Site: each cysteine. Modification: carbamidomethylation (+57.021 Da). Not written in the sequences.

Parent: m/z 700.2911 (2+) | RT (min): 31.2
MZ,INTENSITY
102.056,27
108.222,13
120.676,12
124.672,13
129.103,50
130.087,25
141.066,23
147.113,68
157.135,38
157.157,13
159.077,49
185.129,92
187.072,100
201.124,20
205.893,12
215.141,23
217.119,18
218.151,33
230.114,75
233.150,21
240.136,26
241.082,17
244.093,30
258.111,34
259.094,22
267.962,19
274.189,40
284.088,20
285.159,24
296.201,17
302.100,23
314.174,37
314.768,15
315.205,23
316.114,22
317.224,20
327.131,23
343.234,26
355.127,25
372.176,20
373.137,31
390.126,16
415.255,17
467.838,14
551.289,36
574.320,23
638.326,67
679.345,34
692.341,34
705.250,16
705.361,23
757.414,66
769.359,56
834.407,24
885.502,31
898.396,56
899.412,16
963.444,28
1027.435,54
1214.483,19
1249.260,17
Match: ADGEEEMSSM[+15.9949]VAK, probability 0.99
Elemental formula: C54H90N14O25S2 | Theoretical neutral mass: 1398.5643 Da | Error: +2.4 ppm | Explained intensity: 48% | Bond coverage: 10 of 12 | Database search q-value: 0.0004
Labelled peaks:
147.113: y(1)
218.151: y(2)
317.224: y(3)
551.289: y(5)
638.326: y(6)
769.359: y(7)
898.396: y(8)
1027.435: y(9)
187.072: b(2)
244.093: b(3)
373.137: b(4)
129.103: y(1)-H2O
130.087: y(1)-NH3
201.124: y(2)-NH3
574.320: y(6)-CH4SO
705.361: y(7)-CH4SO
834.407: y(8)-CH4SO
963.444: y(9)-CH4SO
355.127: b(4)-H2O
159.077: a(2)
284.088: int(DGE-H2O)
302.100: int(DGE)
316.114: int(GEE)
102.056: immonium E

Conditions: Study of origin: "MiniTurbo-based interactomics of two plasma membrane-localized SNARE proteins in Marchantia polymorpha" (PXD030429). The specimen is from Marchantia polymorpha. The protein sample was treated with trypsin for digestion. Which instrument and fragmentation? Q Exactive and HCD.